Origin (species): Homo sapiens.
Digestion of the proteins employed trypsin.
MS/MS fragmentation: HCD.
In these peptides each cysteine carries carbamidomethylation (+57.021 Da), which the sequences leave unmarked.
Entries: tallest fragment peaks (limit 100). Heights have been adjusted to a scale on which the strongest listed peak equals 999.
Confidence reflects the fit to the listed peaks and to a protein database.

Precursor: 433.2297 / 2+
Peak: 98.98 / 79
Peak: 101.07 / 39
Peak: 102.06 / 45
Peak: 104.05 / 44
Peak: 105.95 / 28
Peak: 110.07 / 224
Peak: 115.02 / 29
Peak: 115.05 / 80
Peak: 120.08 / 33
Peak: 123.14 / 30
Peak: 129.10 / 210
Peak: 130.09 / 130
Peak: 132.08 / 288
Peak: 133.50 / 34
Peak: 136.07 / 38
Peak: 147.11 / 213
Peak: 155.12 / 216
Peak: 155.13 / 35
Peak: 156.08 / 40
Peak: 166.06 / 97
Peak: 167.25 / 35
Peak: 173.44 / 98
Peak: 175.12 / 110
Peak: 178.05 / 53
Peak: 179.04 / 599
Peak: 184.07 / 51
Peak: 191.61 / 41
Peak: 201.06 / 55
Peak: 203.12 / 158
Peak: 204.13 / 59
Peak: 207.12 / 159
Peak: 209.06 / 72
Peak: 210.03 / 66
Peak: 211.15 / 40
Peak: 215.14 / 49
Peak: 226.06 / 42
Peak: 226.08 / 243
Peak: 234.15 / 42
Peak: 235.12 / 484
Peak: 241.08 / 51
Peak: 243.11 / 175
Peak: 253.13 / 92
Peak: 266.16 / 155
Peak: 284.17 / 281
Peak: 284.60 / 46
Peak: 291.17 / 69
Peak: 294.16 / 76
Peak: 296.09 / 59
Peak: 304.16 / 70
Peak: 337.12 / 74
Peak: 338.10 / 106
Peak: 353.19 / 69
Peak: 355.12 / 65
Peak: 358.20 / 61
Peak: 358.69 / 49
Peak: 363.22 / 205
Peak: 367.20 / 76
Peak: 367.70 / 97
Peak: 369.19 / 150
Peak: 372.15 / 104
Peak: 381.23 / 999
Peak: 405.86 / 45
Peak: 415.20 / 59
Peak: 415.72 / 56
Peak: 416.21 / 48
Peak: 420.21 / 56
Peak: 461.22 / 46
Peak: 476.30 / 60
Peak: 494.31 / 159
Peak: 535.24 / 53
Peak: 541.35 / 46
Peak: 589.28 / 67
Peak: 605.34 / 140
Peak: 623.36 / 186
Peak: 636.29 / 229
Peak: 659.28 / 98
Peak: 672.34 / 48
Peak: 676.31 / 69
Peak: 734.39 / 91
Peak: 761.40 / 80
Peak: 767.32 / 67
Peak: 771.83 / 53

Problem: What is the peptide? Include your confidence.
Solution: {"NQEIPHK": "confident"}

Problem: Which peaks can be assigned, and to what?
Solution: 147.11 is y1+, 284.17 is y2+, 381.23 is y3+, 494.31 is y4+, 623.36 is y5+, 243.11 is b2+, 372.15 is b3+, 129.10 is y1-H2O+, 130.09 is y1-NH3+, 266.16 is y2-H2O+, 363.22 is y3-H2O+, 476.30 is y4-H2O+, 734.39 is y6-NH3+, 367.20 is y6-H2O++, 367.70 is y6-NH3++, 226.08 is b2-NH3+, 355.12 is b3-NH3+, 101.07 is Q immonium, 102.06 is E immonium, 110.07 is H immonium